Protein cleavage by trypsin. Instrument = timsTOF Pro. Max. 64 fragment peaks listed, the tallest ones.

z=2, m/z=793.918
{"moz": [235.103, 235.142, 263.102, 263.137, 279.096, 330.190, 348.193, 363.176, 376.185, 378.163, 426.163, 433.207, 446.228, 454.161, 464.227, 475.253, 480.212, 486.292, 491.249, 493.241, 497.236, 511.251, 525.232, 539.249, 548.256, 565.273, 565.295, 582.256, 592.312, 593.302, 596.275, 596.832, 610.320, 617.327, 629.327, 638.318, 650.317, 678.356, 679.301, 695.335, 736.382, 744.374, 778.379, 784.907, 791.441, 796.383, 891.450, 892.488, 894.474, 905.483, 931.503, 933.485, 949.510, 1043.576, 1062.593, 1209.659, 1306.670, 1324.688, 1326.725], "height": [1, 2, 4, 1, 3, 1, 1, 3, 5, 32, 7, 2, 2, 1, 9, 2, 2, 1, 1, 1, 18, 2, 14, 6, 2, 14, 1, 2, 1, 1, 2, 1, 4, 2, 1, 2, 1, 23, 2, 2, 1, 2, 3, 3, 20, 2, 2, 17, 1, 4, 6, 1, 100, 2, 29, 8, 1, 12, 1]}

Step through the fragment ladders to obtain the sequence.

The precursor ion (m/z 793.918, charge 2+) has a neutral mass of 1585.821 Da.

y ions, from the C-terminus, starting at water plus a proton (19.018):
y ion 363.176: +344.158 = an unread stretch
y ion 464.227: +101.051 = T
y ion 565.273: +101.046 = T
y ion 678.356: +113.083 = L/I
y ion 791.441: +113.085 = L/I
y ion 892.488: +101.047 = T
y ion 949.510: +57.022 = G
y ion 1062.593: +113.083 = L/I
y ion 1209.659: +147.066 = F
y ion 1324.688: +115.029 = D
Subtract the last y ion from the whole peptide (MH+): 262.14 = perhaps V + Y (order unknown)

Beginning at a proton (1.007), read the b ions from the N-terminus:
b2 263.137: +262.130 = perhaps V + Y (order unknown)
b3 378.163: +115.026 = D
b4 525.232: +147.069 = F
b5 638.318: +113.086 = L/I
b6 695.335: +57.017 = G
b7 796.383: +101.048 = T

Together the steps give [gap 262.130]DFLGTLLTT[gap 344.158], with each open stretch written as its mass. Mass does not tell L from I, so L stands for either.

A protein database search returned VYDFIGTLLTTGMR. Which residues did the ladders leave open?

262.130 Da is VY, whose residues add up to 262.132.
344.158 Da is GMR, whose residues add up to 344.163.
Calculated mass 1585.817 Da; observed 1585.821 Da.

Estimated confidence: 99%
Identified fragments:
y3	363.176
y4	464.227
y5	565.273
y6	678.356
y7	791.441
y8	892.488
y9	949.510
y9++	475.253
y10	1062.593
y11	1209.659
y12	1324.688
y13++	744.374
b2	263.137
b3	378.163
b4	525.232
b5	638.318
b6	695.335
b7	796.383
y9-H2O	931.503
y12-H2O	1306.670
b7-H2O	778.379
b8-H2O	891.450
a2	235.142
a4	497.236
a5	610.320
prec-H2O++	784.907
int(DF)	263.102
int(YD)	279.096
int(DFI)	376.185
int(YDF)	426.163
int(DFIG)	433.207
int(YDFI)	539.249